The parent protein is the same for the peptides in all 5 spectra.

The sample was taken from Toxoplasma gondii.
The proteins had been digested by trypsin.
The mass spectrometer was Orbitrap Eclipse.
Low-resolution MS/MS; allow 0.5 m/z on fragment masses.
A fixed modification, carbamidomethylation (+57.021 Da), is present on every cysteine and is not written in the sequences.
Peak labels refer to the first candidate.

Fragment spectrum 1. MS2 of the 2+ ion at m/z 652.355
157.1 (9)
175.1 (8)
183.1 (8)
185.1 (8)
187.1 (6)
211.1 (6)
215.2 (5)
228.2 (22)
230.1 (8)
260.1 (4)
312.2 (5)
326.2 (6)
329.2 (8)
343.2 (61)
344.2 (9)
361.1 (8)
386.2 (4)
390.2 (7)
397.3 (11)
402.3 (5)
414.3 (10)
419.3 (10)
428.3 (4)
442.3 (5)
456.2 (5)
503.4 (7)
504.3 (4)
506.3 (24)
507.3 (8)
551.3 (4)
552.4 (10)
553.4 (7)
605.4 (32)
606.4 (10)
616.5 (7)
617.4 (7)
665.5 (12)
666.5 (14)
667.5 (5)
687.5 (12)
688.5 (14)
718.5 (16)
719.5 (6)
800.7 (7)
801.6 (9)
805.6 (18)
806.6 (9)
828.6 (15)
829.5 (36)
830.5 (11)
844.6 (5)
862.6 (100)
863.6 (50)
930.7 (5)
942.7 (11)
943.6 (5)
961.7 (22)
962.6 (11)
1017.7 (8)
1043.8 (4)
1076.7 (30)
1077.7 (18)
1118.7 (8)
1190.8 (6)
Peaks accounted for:
y1 +R: 175.1
y3 +PF: 419.3
y4 +S: 506.3
y5 +V: 605.4
y6 +I: 718.5
y7 +S: 805.6
y8 +G: 862.6
y9 +V: 961.7
y10 +D: 1076.7
y11 +N: 1190.8
b2 +LN: 228.2
b3 +D: 343.2
b4 +V: 442.3
y1-H2O: 157.1
y3-NH3: 402.3
y8-H2O: 844.6
b2-NH3: 211.1
b3-NH3: 326.2
a4: 414.3
y4 isotope: 507.3
y5 isotope: 606.4
y6 isotope: 719.5
y7 isotope: 806.6
y8 isotope: 863.6
y9 isotope: 962.6
y10 isotope: 1077.7
Match: LNDVGSIVSPFR
ID confidence: 99%
Next best: none in contention

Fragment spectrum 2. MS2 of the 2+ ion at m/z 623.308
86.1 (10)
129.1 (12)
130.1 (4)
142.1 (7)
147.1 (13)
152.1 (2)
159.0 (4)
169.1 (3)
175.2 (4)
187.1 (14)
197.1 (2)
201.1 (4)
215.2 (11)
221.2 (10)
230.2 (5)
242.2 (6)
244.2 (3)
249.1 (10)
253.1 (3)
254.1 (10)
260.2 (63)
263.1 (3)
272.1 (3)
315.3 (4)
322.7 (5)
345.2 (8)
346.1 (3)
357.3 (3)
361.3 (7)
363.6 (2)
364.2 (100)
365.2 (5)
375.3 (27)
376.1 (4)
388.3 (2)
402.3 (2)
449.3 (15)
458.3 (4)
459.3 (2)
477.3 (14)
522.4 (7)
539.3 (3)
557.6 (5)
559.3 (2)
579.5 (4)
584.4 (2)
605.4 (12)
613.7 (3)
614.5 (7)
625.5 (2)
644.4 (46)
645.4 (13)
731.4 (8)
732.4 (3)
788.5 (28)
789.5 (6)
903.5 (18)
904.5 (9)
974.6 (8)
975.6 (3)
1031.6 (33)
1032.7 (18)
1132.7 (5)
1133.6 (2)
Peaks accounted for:
y1 +R: 175.2
y3 +VS: 361.3
y6 +PAD: 644.4
y7 +S: 731.4
y8 +G: 788.5
y9 +D: 903.5
y10 +A: 974.6
y11 +G: 1031.6
y12 +T: 1132.7
b2 +LT: 215.2
b3 +G: 272.1
b2-H2O: 197.1
b3-H2O: 254.1
b7-H2O: 584.4
a2: 187.1
a4: 315.3
precursor-H2O²⁺: 614.5
y6 isotope: 645.4
y7 isotope: 732.4
y8 isotope: 789.5
y9 isotope: 904.5
y10 isotope: 975.6
y11 isotope: 1032.7
y12 isotope: 1133.6
Match: LTGADGSPADVSR
ID confidence: 99%
Next best: none in contention

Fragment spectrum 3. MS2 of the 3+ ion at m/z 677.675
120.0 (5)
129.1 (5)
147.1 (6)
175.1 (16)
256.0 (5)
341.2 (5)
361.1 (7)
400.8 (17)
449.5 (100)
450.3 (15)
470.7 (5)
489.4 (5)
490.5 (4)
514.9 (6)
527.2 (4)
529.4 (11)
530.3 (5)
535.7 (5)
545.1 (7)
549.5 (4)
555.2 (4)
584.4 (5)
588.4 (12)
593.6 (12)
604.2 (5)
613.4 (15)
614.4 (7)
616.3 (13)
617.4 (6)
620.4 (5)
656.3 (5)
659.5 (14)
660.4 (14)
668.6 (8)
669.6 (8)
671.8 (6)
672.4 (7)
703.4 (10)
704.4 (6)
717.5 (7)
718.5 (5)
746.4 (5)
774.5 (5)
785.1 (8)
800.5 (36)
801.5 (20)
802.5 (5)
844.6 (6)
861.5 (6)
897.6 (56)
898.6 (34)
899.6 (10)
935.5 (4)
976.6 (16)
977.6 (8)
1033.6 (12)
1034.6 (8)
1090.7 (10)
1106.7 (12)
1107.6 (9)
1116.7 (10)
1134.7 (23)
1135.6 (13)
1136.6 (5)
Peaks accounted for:
y1 +R: 175.1
y3 +SV: 361.1
y4 +Q: 489.4
y5 +V: 588.4
y6 +D: 703.4
y7 +P: 800.5
y7²⁺: 400.8
y8 +P: 897.6
y8²⁺: 449.5
b5: 529.4
b7 +ST: 717.5
b8 +G: 774.5
b9 +S: 861.5
b10 +D: 976.6
b11 +G: 1033.6
b12 +T: 1134.7
b9-NH3: 844.6
b12-H2O: 1116.7
a1: 129.1
b6 or b13²⁺: 616.3
y6 isotope: 704.4
y7 isotope: 801.5
y8 isotope: 898.6
b10 isotope: 977.6
b11 isotope: 1034.6
b12 isotope: 1135.6
Match: RTGTLSTGSDGTPPDVQSVR
ID confidence: 99%
Next best: none in contention

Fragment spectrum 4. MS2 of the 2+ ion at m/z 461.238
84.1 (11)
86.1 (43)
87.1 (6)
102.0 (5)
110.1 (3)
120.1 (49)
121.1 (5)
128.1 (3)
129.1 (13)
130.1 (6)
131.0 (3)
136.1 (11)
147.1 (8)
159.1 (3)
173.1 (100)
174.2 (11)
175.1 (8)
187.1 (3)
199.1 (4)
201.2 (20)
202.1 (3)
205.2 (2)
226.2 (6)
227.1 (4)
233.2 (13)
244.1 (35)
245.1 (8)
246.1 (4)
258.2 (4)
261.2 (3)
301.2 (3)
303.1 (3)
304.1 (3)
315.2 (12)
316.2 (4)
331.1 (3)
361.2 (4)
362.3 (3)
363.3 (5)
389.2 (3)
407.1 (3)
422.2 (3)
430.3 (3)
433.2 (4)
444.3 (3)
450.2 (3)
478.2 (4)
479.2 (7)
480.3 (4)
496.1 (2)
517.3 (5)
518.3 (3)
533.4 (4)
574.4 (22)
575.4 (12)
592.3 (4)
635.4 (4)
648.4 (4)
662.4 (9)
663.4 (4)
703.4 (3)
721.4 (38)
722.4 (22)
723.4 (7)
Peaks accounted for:
y1 +K: 147.1
y2 +P: 244.1
y3 +A: 315.2
y4 +D: 430.3
y5 +S: 517.3
y6 +G: 574.4
y7 +F: 721.4
b2 +SL: 201.2
y1-H2O: 129.1
y2-H2O: 226.2
y7-H2O: 703.4
a2: 173.1
imm L/I: 86.1
imm F: 120.1
y7 isotope: 722.4
Match: SLFGSDAPK
ID confidence: 99%
Next best: none in contention

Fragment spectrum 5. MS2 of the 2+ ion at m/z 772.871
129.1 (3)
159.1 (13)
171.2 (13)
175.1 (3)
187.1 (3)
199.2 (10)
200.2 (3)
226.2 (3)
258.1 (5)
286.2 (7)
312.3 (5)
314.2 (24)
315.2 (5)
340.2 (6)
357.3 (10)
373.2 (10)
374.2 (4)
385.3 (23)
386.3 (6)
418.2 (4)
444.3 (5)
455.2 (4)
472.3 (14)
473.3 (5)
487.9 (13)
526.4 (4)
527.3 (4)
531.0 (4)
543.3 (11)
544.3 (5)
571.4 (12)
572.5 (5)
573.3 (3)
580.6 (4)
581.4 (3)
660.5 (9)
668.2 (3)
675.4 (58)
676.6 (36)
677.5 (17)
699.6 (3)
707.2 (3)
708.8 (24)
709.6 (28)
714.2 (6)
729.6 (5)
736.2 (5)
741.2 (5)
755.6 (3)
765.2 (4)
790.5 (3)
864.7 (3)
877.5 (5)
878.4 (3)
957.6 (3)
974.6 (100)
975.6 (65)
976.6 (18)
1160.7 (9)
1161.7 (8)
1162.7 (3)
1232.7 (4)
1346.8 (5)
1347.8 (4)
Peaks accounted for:
y1 +R: 175.1
y6: 675.4
y7 +D: 790.5
y8 +S: 877.5
y9 +P: 974.6
y9²⁺: 487.9
y10 +W: 1160.7
y12 +DA: 1346.8
b2 +VV: 199.2
b3 +D: 314.2
b4 +A: 385.3
b5 +W: 571.4
b7 +PS: 755.6
a2: 171.2
a3: 286.2
a4: 357.3
a5: 543.3
imm W: 159.1
b4 isotope: 386.3
b5 isotope: 572.5
y8 isotope: 878.4
y9 isotope: 975.6
y10 isotope: 1161.7
y12 isotope: 1347.8
Match: VVDAWPSDPQSTSR
ID confidence: 99%
Next best: none in contention

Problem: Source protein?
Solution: Uncharacterized protein (TGME49_238380, A0A125YKM9).

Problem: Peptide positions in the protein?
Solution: VVDAWPSDPQSTSR (68-81), LTGADGSPADVSR (176-188), SLFGSDAPK (209-217), RTGTLSTGSDGTPPDVQSVR (218-237), LNDVGSIVSPFR (381-392).

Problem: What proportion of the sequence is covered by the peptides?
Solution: In residues: 68 of 880, or 8%.